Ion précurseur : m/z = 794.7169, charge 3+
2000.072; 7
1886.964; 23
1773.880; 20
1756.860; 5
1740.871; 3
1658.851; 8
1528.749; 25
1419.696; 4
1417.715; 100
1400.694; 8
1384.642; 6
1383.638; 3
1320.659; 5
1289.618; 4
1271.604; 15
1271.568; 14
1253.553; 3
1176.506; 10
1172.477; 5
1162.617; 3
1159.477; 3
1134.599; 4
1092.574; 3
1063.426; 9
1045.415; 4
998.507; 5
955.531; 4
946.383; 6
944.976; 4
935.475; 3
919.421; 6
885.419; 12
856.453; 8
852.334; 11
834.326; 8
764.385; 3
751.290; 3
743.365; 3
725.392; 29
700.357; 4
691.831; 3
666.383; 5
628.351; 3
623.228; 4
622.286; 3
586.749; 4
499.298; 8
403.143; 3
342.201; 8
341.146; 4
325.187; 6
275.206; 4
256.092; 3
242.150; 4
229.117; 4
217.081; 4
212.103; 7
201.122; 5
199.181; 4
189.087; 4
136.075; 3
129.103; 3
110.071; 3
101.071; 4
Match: FGISDSHSDPEVLIC[Carbamidomethyl]PPQQQK (confidence 90%)
Chemical formula: C103H160N28O35S
Explained intensity: 19%
Bond coverage: 7 of 20
Neutral mass: 2381.129 Da
Assignments:
- y5+, 628.351
- y6+, 725.392
- y7+, 885.419
- y8+, 998.507
- b9+, 946.383
- b11+, 1172.477
- b11++, 586.749
- b12+, 1271.568
- b13+, 1384.642
- y1-H2O+, 129.103
- b12-H2O+, 1253.553
- imm Q, 101.071
- imm H, 110.071

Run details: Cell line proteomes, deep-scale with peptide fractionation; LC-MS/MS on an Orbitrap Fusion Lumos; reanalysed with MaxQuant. Digested with trypsin. Spectra were acquired on Orbitrap Fusion Lumos.